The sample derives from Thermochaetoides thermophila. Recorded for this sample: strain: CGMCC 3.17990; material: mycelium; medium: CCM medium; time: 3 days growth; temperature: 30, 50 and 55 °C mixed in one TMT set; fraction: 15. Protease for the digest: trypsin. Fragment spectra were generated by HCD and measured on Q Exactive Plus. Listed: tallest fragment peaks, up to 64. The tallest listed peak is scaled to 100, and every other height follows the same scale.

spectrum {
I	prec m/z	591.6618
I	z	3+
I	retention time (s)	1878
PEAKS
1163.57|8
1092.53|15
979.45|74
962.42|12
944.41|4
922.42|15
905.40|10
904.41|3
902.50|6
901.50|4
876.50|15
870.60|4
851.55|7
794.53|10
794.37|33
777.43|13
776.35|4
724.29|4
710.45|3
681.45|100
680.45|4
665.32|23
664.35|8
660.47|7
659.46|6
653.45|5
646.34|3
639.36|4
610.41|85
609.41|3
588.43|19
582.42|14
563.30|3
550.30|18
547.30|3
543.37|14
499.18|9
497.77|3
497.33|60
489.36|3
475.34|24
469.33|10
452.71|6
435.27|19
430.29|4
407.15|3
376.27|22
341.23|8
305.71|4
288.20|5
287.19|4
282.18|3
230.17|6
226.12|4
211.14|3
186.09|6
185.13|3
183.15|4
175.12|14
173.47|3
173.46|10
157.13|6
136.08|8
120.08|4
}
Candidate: [TMT6plex]-GPLIALGQEDDFIR (0.99)
Modified residues: a TMT 6/10/11-plex tag on the N-terminus | Molecular formula: C77[13C]4H130N19[15N]O24 | Monoisotopic mass: 1771.9671 Da | Precursor error: -2.0 ppm | Share of listed intensity explained: 71% | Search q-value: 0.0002 | Protein: Nucleoporin NIC96 (NIC96, G0S024) | Organism: Chaetomium thermophilum
Labelled peaks: 175.12 -> y1; 288.20 -> y2; 435.27 -> y3; 550.30 -> y4; 665.32 -> y5; 794.37 -> y6; 922.42 -> y7; 979.45 -> y8; 1092.53 -> y9; 1163.57 -> y10; 287.19 -> b1; 497.33 -> b3; 610.41 -> b4; 681.45 -> b5; 794.53 -> b6; 851.55 -> b7; 776.35 -> y6-H2O; 904.41 -> y7-H2O; 905.40 -> y7-NH3; 452.71 -> y7-H2O^2; 962.42 -> y8-NH3; 469.33 -> a3; 582.42 -> a4; 653.45 -> a5; 157.13 -> int(IA-CO); 183.15 -> int(PL-CO); 185.13 -> int(IA); 186.09 -> int(GQ); 211.14 -> int(PL); 120.08 -> Imm-F; 230.17 -> tag ion